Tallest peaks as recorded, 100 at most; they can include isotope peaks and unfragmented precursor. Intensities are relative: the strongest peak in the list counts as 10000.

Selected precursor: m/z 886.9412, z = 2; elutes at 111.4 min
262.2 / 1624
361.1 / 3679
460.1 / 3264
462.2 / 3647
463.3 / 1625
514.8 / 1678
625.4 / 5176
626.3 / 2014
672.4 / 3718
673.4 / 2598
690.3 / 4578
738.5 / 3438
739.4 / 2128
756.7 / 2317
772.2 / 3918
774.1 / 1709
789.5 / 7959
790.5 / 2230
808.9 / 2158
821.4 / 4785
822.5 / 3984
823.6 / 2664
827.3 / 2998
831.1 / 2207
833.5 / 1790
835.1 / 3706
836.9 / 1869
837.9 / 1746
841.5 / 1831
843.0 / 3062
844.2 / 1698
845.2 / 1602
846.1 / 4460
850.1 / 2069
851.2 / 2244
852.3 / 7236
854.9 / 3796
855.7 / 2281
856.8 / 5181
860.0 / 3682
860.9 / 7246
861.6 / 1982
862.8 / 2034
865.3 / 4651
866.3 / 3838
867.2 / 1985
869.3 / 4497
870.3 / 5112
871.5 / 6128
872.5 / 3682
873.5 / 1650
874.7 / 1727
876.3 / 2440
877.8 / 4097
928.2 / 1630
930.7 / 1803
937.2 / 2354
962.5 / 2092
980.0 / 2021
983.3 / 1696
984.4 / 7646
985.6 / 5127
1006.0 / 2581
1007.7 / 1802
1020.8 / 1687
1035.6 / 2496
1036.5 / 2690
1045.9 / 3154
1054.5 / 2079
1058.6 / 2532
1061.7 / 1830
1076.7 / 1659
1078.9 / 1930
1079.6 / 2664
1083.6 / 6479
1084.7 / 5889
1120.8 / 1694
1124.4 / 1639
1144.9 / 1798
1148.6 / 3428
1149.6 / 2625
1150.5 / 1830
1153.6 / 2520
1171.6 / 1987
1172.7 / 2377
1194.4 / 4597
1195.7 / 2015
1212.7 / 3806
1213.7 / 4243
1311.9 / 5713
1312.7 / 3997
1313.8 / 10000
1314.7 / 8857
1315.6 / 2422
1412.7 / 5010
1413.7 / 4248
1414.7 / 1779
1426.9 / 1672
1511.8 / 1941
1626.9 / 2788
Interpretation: [+57.0215]-FGVVTEVVM[+15.9949]IYDAEK
Conf.: 70%
Other contenders: anything else (confidence 30%)
Measured neutral mass: 1771.868 Da
Annotation: 262.2 b2, 361.1 b3, 460.1 b4, 462.2 y4, 625.4 y5, 626.3 y5 M+1, 672.4 b6-H2O, 690.3 b6, 738.5 y6, 739.4 y6 M+1, 756.7 y13++, 789.5 b7, 790.5 b7 M+1, 877.8 parent-H2O++, 984.4 y8, 985.6 y8 M+1, 1035.6 b9, 1083.6 y9, 1148.6 b10, 1149.6 b10 M+1, 1195.7 y10-NH3, 1212.7 y10, 1311.9 b11, 1313.8 y11, 1314.7 y11 M+1, 1412.7 y12, 1413.7 y12 M+1, 1426.9 b12, 1511.8 y13, 1626.9 b14

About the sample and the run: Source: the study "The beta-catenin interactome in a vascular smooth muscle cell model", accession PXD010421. Sample from Rattus norvegicus. Digestion protease: trypsin. The instrument in this experiment was LTQ Orbitrap Elite; ions were fragmented by CID. The fragment scans are low resolution (about ±0.5 m/z).